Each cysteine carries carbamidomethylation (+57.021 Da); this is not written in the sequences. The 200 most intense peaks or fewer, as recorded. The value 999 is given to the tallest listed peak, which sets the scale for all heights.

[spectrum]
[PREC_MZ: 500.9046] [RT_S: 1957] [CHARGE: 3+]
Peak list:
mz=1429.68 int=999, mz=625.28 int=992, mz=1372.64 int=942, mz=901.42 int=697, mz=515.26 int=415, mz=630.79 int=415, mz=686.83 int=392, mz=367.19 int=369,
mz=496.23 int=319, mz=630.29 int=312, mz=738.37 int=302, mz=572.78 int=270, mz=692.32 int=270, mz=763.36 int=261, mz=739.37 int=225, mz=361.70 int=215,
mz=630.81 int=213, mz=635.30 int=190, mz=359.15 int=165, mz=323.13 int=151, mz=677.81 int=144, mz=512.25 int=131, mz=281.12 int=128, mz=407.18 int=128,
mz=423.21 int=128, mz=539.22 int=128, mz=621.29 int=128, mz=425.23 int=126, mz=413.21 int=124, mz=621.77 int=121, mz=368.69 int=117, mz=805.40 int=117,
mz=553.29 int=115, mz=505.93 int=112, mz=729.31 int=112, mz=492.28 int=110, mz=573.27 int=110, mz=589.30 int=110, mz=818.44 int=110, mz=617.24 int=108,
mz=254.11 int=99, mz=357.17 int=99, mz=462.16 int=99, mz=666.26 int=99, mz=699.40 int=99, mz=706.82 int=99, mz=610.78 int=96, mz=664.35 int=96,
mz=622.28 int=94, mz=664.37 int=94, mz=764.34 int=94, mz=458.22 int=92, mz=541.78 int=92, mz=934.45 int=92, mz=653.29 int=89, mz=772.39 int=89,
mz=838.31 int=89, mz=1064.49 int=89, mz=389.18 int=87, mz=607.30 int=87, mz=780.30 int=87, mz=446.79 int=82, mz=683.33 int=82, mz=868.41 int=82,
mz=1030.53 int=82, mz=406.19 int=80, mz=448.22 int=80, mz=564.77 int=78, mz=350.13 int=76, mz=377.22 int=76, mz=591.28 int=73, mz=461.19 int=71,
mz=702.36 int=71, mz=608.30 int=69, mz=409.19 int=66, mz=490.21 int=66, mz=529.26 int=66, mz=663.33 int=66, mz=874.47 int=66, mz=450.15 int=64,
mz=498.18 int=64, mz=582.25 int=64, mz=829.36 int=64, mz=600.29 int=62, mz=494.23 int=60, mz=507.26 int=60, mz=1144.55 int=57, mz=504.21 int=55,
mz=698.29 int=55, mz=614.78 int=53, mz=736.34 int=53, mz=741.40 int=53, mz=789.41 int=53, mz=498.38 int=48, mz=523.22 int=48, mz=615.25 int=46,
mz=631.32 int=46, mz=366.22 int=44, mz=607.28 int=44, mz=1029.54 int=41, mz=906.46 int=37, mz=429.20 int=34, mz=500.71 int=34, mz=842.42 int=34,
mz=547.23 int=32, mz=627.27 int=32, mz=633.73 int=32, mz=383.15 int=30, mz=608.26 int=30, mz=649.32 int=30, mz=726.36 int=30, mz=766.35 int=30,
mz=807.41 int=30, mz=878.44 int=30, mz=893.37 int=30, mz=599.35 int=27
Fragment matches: y3 at 367.19, y4 at 496.23, y5 at 625.28, y6 at 738.37, y7 at 901.42, y8 at 1029.54, y8^2 at 515.26, y9 at 1144.55, y9^2 at 572.78, y10^2 at 630.29, y11 at 1372.64, y11^2 at 686.83, y11^3 at 458.22, y12 at 1429.68, b4 at 357.17, b6 at 600.29, b7 at 763.36, b12^2 at 677.81, y5-18 at 607.28, y10-18^2 at 621.29, y10-17^2 at 621.77, y12-17^2 at 706.82, internal YLE at 406.19, y10^2 iso1 at 630.79, y6 iso1 at 739.37
Ranking:
  AGIDDKYLEQ[Deamidated]YGK	0.99
Formula: C67H101N15O24
Mass error: -14.9 ppm
Intensity explained: 51%
Cleavages seen: 11 of 12
Residues the ladder does not order: Y11-G12

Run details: Proteins were proteolysed with trypsin.